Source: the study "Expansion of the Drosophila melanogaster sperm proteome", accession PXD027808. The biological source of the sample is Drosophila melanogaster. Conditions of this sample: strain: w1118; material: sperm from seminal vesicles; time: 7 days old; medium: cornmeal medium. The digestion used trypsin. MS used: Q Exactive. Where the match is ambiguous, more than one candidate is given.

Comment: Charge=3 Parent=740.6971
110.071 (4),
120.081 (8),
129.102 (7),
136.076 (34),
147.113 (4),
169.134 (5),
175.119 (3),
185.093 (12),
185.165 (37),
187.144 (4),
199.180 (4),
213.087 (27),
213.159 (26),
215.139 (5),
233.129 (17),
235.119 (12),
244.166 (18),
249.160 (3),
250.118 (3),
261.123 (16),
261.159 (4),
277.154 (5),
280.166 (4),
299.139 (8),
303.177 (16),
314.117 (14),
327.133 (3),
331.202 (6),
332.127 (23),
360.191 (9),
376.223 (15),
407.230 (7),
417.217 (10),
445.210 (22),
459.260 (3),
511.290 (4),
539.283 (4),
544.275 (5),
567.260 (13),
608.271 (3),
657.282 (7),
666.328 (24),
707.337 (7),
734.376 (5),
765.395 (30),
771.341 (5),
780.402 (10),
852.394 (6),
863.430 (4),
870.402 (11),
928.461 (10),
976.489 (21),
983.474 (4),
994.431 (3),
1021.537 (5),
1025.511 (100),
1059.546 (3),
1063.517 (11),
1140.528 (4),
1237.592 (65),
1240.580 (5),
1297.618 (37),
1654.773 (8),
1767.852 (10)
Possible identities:
* VIYYPSM(ox)IPDPYVVC(cam)YPK (99%)
Modifications: oxidation on M7 and carbamidomethylation on C15
Backbone bonds with an ion: 14 of 17
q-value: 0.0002
Neutral mass: 2219.069 Da
Annotated peaks:
y1 147.113
y2 244.166
y3 407.230
y4 567.260
y5 666.328
y6 765.395
y7 928.461
y8 1025.511
y9 1140.528
y10 1237.592
b2 213.159
b3 376.223
b4 539.283
b7 870.402
y1-H2O 129.102
b7-H2O 852.394
a2 185.165
a4 511.290
internal PS 185.093
internal PD 213.087
internal YP-CO 233.129
internal IY-CO 249.160
internal YP 261.123
internal IY 277.154
internal YY-CO 299.139
internal PSM(ox)-H2O 314.117
internal YY 327.133
internal PSM(ox) 332.127
internal PYV 360.191
internal PSM(ox)I 445.210
internal PYVV 459.260
imm. Y 136.076
Apparently also in the isolation window: FKQNVYPVTLLLEDPHSPVQYADQR (4+), giving y1 175.119, y2 303.177, b6 780.402, y8 976.489, y9 1063.517, y14 1654.773